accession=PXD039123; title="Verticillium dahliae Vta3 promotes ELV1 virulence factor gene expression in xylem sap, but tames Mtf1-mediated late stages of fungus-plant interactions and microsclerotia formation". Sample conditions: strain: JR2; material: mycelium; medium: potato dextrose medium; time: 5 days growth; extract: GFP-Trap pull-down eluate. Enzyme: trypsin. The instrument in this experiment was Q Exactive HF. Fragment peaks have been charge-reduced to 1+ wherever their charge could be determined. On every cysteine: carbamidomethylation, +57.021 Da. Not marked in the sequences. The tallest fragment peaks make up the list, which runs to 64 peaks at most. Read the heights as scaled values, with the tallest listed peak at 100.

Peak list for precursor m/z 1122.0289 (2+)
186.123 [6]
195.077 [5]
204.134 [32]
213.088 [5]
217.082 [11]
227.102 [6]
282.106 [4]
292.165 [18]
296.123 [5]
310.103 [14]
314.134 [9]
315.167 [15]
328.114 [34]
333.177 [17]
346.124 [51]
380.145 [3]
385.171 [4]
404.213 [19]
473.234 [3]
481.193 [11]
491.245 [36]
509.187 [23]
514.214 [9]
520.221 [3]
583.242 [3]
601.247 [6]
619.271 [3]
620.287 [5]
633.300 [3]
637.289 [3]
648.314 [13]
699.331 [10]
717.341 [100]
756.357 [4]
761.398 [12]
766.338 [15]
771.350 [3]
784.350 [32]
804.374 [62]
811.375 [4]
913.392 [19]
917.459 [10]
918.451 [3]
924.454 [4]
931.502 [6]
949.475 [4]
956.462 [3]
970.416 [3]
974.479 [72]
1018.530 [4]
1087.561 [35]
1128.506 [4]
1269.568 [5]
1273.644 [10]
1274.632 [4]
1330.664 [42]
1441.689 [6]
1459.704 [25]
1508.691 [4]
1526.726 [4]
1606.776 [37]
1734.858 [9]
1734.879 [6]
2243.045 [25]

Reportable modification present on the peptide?
Yes, the peptide bears acetylation on the N-terminus.

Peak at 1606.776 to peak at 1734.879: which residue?
With a residue mass of 128.095, lysine (K) matches the gap of 128.103.

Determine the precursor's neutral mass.
Taking the proton mass 1.00728 off the m/z and then multiplying by 2 gives 2242.043 Da.

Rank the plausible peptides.
(ac)-STDYKFEGWLGLSPESAEGK [near certain, 99%]

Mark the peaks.
y2 204.134, y3 333.177, y4 404.213, y5 491.245, y6 620.287, y7 717.341, y8 804.374, y9 917.459, y10 974.479, y11 1087.561, y12 1273.644, y13 1330.664, y14 1459.704, y15 1606.776, y16 1734.879, y17^2+ 949.475, b3 346.124, b4 509.187, b5 637.289, b6 784.350, b7 913.392, b8 970.416, b10 1269.568, b13 1526.726, y2-H2O 186.123, y3-H2O 315.167, y5-H2O 473.234, y7-H2O 699.331, y10-H2O 956.462, y14-H2O 1441.689, b2-H2O 213.088, b3-H2O 328.114, b5-H2O 619.271, b6-H2O 766.338, b13-H2O 1508.691, a4 481.193, a6 756.357, precursor 2243.045, TD internal 217.082, PE internal 227.102, YK internal 292.165, SPE-H2O internal 296.123, SPE internal 314.134, TDY internal 380.145, PESA internal 385.171, PESAE internal 514.214, FEGW internal 520.221

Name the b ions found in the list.
b3, b4, b5, b6, b7, b8, b10 and b13.